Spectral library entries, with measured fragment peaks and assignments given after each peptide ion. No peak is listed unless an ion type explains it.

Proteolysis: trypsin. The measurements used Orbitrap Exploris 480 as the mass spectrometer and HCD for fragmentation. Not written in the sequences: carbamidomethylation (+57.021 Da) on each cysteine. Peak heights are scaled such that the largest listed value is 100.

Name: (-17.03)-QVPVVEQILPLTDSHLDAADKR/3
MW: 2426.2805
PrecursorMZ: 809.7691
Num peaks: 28
110.0708 18 imm H
175.1182 46 y1
258.1083 35 int DAA
296.1959 32 int VPV
303.2121 100 y2
308.1590 57 b3
353.1797 14 int EQI-H2O
357.1748 30 int VEQ
371.1905 27 int EQI
379.2351 42 a4
407.2270 62 b4
425.2359 33 int PVVE
506.2963 27 b5
560.3179 26 y5
614.7976 15 y11^2
675.3306 18 y6
719.8643 98 y13^2
776.4095 64 y14^2
788.4103 16 y7
832.9482 15 y15^2
859.4653 19 b8-NH3
888.4581 23 y16-NH3^2
961.5037 24 y17^2
1012.5007 34 y9
1127.5363 18 y10
1228.5826 24 y11
1341.6688 13 y12
1438.7269 88 y13
Posterior probability: 0.99

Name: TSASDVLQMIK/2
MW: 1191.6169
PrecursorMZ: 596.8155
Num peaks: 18
129.1013 67 y1-H2O
130.0852 23 y1-NH3
147.1119 56 y1
161.0907 100 a2
171.0752 90 b2-H2O
189.0862 56 b2
242.1124 81 b3-H2O
260.1953 18 y2
302.1324 16 int SDV
329.1432 15 b4-H2O
391.2366 27 y3
519.2921 19 y4
632.3763 34 y5
731.4447 23 y6
846.4713 26 y7
933.5017 58 y8
1004.5300 42 y9
1091.5695 13 y10
Posterior probability: 0.99

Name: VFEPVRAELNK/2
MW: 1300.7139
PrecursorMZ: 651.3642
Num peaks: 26
120.0804 86 imm F
129.1018 92 y1-H2O
130.0860 26 y1-NH3
147.1123 43 y1
219.1486 100 a2
244.1305 10 y2-NH3
247.1434 67 b2
249.1239 13 int FE-CO
261.1553 22 y2
277.1178 20 int FE
374.2418 8 y3
455.2582 7 y8-NH3^2
463.7731 29 y8^2
528.2987 12 y9^2
553.3092 7 int PVRAE
601.8320 15 y10^2
900.4971 7 a8
909.5071 28 y8-NH3
926.5383 93 y8
928.4872 35 b8
1037.5699 12 y9-H2O
1038.5657 13 y9-H2O iso1
1041.5692 17 b9
1055.5806 41 y9
1155.6136 19 b10
1202.6584 18 y10
Posterior probability: 0.99

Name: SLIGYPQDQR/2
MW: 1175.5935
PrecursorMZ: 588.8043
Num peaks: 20
112.0871 7 imm R-NH3
136.0754 79 imm Y
143.1175 19 int IG-CO
171.1121 17 int IG
173.1281 100 a2
175.1187 52 y1
183.1130 10 b2-H2O
199.1801 14 int LI-CO
201.1229 69 b2
226.1201 15 int PQ
227.1764 7 int LI
303.1766 60 y2
322.1580 19 y5^2
341.1466 8 int PQD
626.2888 12 y5-NH3
631.3441 8 b6
643.3138 96 y5
806.3753 19 y6
863.3987 85 y7
976.4799 42 y8
Posterior probability: 0.99